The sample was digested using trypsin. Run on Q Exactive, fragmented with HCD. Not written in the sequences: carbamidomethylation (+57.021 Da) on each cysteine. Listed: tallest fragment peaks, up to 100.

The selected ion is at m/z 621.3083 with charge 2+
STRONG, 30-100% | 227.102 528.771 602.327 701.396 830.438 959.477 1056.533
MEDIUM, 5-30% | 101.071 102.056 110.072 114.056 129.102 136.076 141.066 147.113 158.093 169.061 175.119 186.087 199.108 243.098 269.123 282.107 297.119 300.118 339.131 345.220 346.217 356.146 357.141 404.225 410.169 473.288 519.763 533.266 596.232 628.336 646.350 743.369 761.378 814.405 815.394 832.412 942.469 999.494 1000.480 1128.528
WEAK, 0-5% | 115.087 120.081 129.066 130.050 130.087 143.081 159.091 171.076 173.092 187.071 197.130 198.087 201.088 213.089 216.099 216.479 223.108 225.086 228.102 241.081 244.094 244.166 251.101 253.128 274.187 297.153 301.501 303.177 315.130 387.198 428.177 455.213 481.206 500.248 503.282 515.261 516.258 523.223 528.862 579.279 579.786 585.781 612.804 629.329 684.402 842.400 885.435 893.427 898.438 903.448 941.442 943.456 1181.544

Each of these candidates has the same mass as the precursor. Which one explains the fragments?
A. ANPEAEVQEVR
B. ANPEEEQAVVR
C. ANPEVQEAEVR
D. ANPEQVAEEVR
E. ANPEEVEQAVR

E = ANPEEVEQAVR.

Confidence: 0.99
Ion assignments: 101.071 Q immonium | 102.056 E immonium | 158.093 a2+ | 169.061 b2-NH3+ | 175.119 y1+ | 186.087 b2+ | 199.108 int. PE-CO | 227.102 int. PE | 274.187 y2+ | 345.220 y3+ | 356.146 int. PEE | 455.213 int. PEEV | 473.288 y4+ | 519.763 y9-H2O++ | 528.771 y9++ | 602.327 y5+ | 612.804 prec-NH3++ | 701.396 y6+ | 830.438 y7+ | 959.477 y8+ | 1056.533 y9+